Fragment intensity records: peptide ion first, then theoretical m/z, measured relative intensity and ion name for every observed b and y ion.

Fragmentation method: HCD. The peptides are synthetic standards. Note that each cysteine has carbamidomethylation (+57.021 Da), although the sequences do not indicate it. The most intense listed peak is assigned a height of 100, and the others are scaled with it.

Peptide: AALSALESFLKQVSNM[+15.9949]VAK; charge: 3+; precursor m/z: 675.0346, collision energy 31
mass 143.08 | i 16 | id b2,
mass 147.11 | i 4 | id y1,
mass 218.15 | i 7 | id y2,
mass 256.17 | i 10 | id b3,
mass 317.22 | i 2 | id y3,
mass 343.20 | i 6 | id b4,
mass 414.23 | i 3 | id b5,
mass 510.78 | i 3 | id y9^2,
mass 665.33 | i 12 | id y6,
mass 684.37 | i 11 | id y12^2,
mass 748.89 | i 17 | id y13^2,
mass 764.40 | i 6 | id y7,
mass 805.43 | i 32 | id y14^2,
mass 840.95 | i 38 | id y15^2,
mass 884.47 | i 100 | id y16^2,
mass 892.46 | i 9 | id y8,
mass 941.01 | i 36 | id y17^2,
mass 976.53 | i 5 | id y18^2,
mass 1020.55 | i 5 | id y9,
mass 1133.63 | i 3 | id y10

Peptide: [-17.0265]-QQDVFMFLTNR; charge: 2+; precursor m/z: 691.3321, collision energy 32
mass 175.12 | i 10 | id y1,
mass 240.10 | i 26 | id b2,
mass 289.16 | i 10 | id y2,
mass 355.12 | i 95 | id b3,
mass 390.21 | i 29 | id y3,
mass 391.20 | i 5 | id y6^2,
mass 454.19 | i 66 | id b4,
mass 503.29 | i 44 | id y4,
mass 601.26 | i 29 | id b5,
mass 650.36 | i 57 | id y5,
mass 732.30 | i 3 | id b6,
mass 781.40 | i 62 | id y6,
mass 928.47 | i 100 | id y7,
mass 1027.54 | i 4 | id y8,
mass 1142.57 | i 3 | id y9

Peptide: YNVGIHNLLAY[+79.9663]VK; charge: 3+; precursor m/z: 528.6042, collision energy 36
mass 147.11 | i 37 | id y1,
mass 246.18 | i 28 | id y2,
mass 278.11 | i 78 | id b2,
mass 377.18 | i 3 | id b3,
mass 489.21 | i 46 | id y3,
mass 519.26 | i 77 | id y8^2,
mass 560.25 | i 100 | id y4,
mass 575.80 | i 9 | id y9^2,
mass 604.32 | i 20 | id y10^2,
mass 653.85 | i 22 | id y11^2,
mass 673.33 | i 64 | id y5,
mass 710.87 | i 11 | id y12^2,
mass 786.42 | i 37 | id y6,
mass 798.39 | i 2 | id b7,
mass 900.46 | i 55 | id y7,
mass 1037.52 | i 22 | id y8,
mass 1207.62 | i 10 | id y10

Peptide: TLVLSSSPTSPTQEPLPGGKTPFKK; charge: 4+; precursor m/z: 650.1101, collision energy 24
mass 147.11 | i 4 | id y1,
mass 215.14 | i 100 | id b2,
mass 314.21 | i 49 | id b3,
mass 427.29 | i 14 | id b4,
mass 480.29 | i 32 | id y9^2,
mass 514.32 | i 8 | id b5,
mass 519.33 | i 3 | id y4,
mass 542.31 | i 97 | id y15^3,
mass 571.32 | i 32 | id y16^3,
mass 585.36 | i 27 | id y11^2,
mass 601.36 | i 2 | id b6,
mass 620.38 | i 1 | id y5,
mass 637.35 | i 48 | id y18^3,
mass 666.36 | i 12 | id y19^3,
mass 688.39 | i 7 | id b7,
mass 695.37 | i 3 | id y20^3,
mass 713.91 | i 18 | id y13^2,
mass 724.38 | i 9 | id y21^3,
mass 762.08 | i 14 | id y22^3,
mass 764.43 | i 19 | id y14^2,
mass 795.10 | i 13 | id y23^3,
mass 812.96 | i 93 | id y15^2,
mass 856.47 | i 28 | id y16^2,
mass 862.51 | i 1 | id y8,
mass 886.49 | i 4 | id b9,
mass 907.00 | i 10 | id y17^2,
mass 955.52 | i 29 | id y18^2,
mass 959.57 | i 15 | id y9,
mass 973.52 | i 4 | id b10,
mass 999.04 | i 5 | id y19^2,
mass 1042.55 | i 5 | id y20^2,
mass 1086.07 | i 13 | id y21^2,
mass 1169.70 | i 6 | id y11

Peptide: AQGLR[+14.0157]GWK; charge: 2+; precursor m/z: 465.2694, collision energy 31
mass 147.11 | i 13 | id y1,
mass 200.10 | i 21 | id b2,
mass 257.12 | i 4 | id b3,
mass 333.19 | i 2 | id y2,
mass 365.72 | i 8 | id y6^2,
mass 390.21 | i 4 | id y3,
mass 429.75 | i 15 | id y7^2,
mass 540.33 | i 2 | id b5,
mass 560.33 | i 4 | id y4,
mass 597.35 | i 3 | id b6,
mass 673.41 | i 5 | id y5,
mass 730.44 | i 100 | id y6,
mass 783.43 | i 12 | id b7,
mass 858.49 | i 4 | id y7

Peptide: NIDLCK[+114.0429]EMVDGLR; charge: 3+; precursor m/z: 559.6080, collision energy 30
mass 175.12 | i 14 | id y1,
mass 228.13 | i 25 | id b2,
mass 280.16 | i 2 | id y5^2,
mass 343.16 | i 11 | id b3,
mass 345.22 | i 47 | id y3,
mass 456.25 | i 4 | id b4,
mass 460.25 | i 58 | id y4,
mass 531.27 | i 14 | id y8^2,
mass 559.32 | i 100 | id y5,
mass 611.29 | i 46 | id y9^2,
mass 667.83 | i 17 | id y10^2,
mass 690.36 | i 52 | id y6,
mass 725.34 | i 51 | id y11^2,
mass 781.89 | i 5 | id y12^2,
mass 819.40 | i 49 | id y7,
mass 987.46 | i 5 | id b7,
mass 1061.54 | i 16 | id y8,
mass 1221.57 | i 5 | id y9

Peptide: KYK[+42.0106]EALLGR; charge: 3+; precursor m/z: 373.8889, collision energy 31
mass 173.12 | i 3 | id y3^2,
mass 175.12 | i 25 | id y1,
mass 231.64 | i 1 | id b3^2,
mass 232.14 | i 46 | id y2,
mass 265.18 | i 9 | id y5^2,
mass 292.17 | i 3 | id b2,
mass 296.16 | i 5 | id b4^2,
mass 345.22 | i 100 | id y3,
mass 458.31 | i 31 | id y4,
mass 462.27 | i 18 | id b3,
mass 529.35 | i 10 | id y5,
mass 591.31 | i 18 | id b4,
mass 658.39 | i 1 | id y6,
mass 662.35 | i 22 | id b5,
mass 775.43 | i 4 | id b6

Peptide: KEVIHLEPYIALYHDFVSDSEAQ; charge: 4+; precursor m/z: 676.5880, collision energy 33
mass 147.08 | i 100 | id y1,
mass 218.11 | i 40 | id y2,
mass 258.14 | i 1 | id b2,
mass 304.18 | i 3 | id b5^2,
mass 357.21 | i 2 | id b3,
mass 360.72 | i 2 | id b6^2,
mass 425.25 | i 14 | id b7^2,
mass 470.30 | i 4 | id b4,
mass 473.77 | i 5 | id b8^2,
mass 555.30 | i 9 | id b9^2,
mass 607.36 | i 6 | id b5,
mass 607.99 | i 5 | id b15^3,
mass 611.85 | i 7 | id b10^2,
mass 647.36 | i 7 | id b11^2,
mass 657.01 | i 6 | id b16^3,
mass 690.03 | i 2 | id b17^3,
mass 703.91 | i 3 | id b12^2,
mass 719.05 | i 1 | id b18^3,
mass 720.44 | i 5 | id b6,
mass 757.39 | i 2 | id b19^3,
mass 849.48 | i 10 | id b7,
mass 853.97 | i 1 | id b14^2,
mass 911.48 | i 5 | id b15^2,
mass 985.01 | i 9 | id b16^2,
mass 1034.55 | i 11 | id b17^2,
mass 1078.06 | i 2 | id b18^2,
mass 1109.60 | i 2 | id b9,
mass 1135.58 | i 7 | id b19^2,
mass 1179.09 | i 4 | id b20^2,
mass 1243.62 | i 2 | id b21^2

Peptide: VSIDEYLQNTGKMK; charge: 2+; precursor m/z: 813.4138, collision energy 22
mass 147.11 | i 24 | id y1,
mass 187.11 | i 10 | id b2,
mass 278.15 | i 33 | id y2,
mass 415.22 | i 29 | id b4,
mass 463.27 | i 22 | id y4,
mass 544.26 | i 21 | id b5,
mass 564.32 | i 14 | id y5,
mass 606.31 | i 22 | id y10^2,
mass 663.82 | i 62 | id y11^2,
mass 678.36 | i 41 | id y6,
mass 707.32 | i 14 | id b6,
mass 720.36 | i 100 | id y12^2,
mass 763.88 | i 81 | id y13^2,
mass 806.42 | i 79 | id y7,
mass 820.41 | i 19 | id b7,
mass 919.50 | i 72 | id y8,
mass 948.47 | i 14 | id b8,
mass 1082.57 | i 55 | id y9,
mass 1211.61 | i 40 | id y10,
mass 1326.64 | i 43 | id y11,
mass 1348.67 | i 9 | id b12,
mass 1479.71 | i 21 | id b13

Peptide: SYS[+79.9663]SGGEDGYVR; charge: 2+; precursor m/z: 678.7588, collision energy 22
mass 175.12 | i 28 | id y1,
mass 251.10 | i 85 | id b2,
mass 274.19 | i 13 | id y2,
mass 418.10 | i 23 | id b3,
mass 494.27 | i 32 | id y4,
mass 553.71 | i 13 | id y10^2,
mass 609.30 | i 34 | id y5,
mass 635.24 | i 8 | id y11^2,
mass 738.34 | i 15 | id y6,
mass 795.36 | i 56 | id y7,
mass 852.38 | i 62 | id y8,
mass 939.42 | i 63 | id y9,
mass 1106.42 | i 100 | id y10

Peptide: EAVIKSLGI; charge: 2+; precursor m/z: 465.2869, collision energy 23
mass 132.10 | i 25 | id y1,
mass 189.12 | i 45 | id y2,
mass 201.09 | i 28 | id b2,
mass 300.16 | i 13 | id b3,
mass 302.21 | i 2 | id y3,
mass 315.71 | i 7 | id y6^2,
mass 365.25 | i 24 | id y7^2,
mass 389.24 | i 5 | id y4,
mass 413.24 | i 2 | id b4,
mass 517.33 | i 100 | id y5,
mass 630.42 | i 85 | id y6,
mass 729.49 | i 41 | id y7,
mass 741.45 | i 3 | id b7,
mass 798.47 | i 5 | id b8,
mass 800.52 | i 4 | id y8

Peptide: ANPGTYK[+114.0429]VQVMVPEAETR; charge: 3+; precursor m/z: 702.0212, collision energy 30
mass 175.12 | i 2 | id y1,
mass 186.09 | i 9 | id b2,
mass 276.17 | i 5 | id y2,
mass 351.67 | i 16 | id y6^2,
mass 441.21 | i 1 | id b5,
mass 476.25 | i 7 | id y4,
mass 537.27 | i 1 | id b9^2,
mass 586.81 | i 1 | id b10^2,
mass 604.27 | i 1 | id b6,
mass 605.29 | i 4 | id y5,
mass 701.86 | i 9 | id b12^2,
mass 702.34 | i 100 | id y6,
mass 801.41 | i 11 | id y7,
mass 832.43 | i 2 | id y13^2,
mass 846.41 | i 1 | id b7,
mass 932.45 | i 12 | id y8,
mass 945.48 | i 1 | id b8,
mass 959.99 | i 8 | id y16^2,
mass 1031.52 | i 6 | id y9,
mass 1159.58 | i 4 | id y10,
mass 1258.65 | i 2 | id y11